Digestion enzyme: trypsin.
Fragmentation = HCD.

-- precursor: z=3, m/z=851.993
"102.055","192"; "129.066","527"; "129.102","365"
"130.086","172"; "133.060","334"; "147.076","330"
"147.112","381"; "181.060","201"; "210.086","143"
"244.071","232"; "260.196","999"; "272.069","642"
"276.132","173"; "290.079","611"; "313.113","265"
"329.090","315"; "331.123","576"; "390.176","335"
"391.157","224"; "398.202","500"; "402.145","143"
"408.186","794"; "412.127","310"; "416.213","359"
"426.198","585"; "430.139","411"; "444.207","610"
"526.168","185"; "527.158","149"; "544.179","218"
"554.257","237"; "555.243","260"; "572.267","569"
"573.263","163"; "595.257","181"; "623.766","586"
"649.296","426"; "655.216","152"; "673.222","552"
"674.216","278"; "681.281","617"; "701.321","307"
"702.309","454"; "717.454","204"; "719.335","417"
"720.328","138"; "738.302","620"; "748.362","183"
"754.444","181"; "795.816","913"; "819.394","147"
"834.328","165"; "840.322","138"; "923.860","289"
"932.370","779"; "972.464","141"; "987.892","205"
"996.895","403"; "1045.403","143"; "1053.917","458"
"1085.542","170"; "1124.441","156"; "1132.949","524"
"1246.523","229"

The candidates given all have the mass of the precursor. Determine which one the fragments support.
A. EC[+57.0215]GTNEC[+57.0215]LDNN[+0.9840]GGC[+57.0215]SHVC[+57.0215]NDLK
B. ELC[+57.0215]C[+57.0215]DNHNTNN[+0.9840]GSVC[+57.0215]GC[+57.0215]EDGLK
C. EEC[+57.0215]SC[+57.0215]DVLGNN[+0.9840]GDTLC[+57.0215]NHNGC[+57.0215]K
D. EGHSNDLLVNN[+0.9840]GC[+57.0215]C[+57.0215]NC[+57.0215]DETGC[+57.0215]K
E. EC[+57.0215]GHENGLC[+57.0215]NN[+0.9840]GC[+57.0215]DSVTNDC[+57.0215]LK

Answer: A, EC[+57.0215]GTNEC[+57.0215]LDNN[+0.9840]GGC[+57.0215]SHVC[+57.0215]NDLK. The number of matched b and y ions is 15 for A, 2 for B, 2 for C, 3 for D and 5 for E.

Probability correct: 95%
Assignments: 102.055 -> a1+, 129.102 -> y1-H2O+, 130.086 -> y1-NH3+, 147.112 -> y1+, 260.196 -> y2+, 272.069 -> b2-H2O+, 290.079 -> b2+, 329.090 -> b3-H2O+, 430.139 -> b4-H2O+, 544.179 -> b5-H2O+, 595.257 -> y10++, 623.766 -> y11++, 649.296 -> y5+, 673.222 -> b6-H2O+, 681.281 -> y12++, 738.302 -> y13++, 748.362 -> y6+, 795.816 -> y14++, 923.860 -> y16-NH3++, 932.370 -> y16++, 987.892 -> y17-H2O++, 996.895 -> y17++, 1045.403 -> y18-NH3++, 1053.917 -> y18++, 1124.441 -> y20-NH3++, 1132.949 -> y20++, 1246.523 -> y11+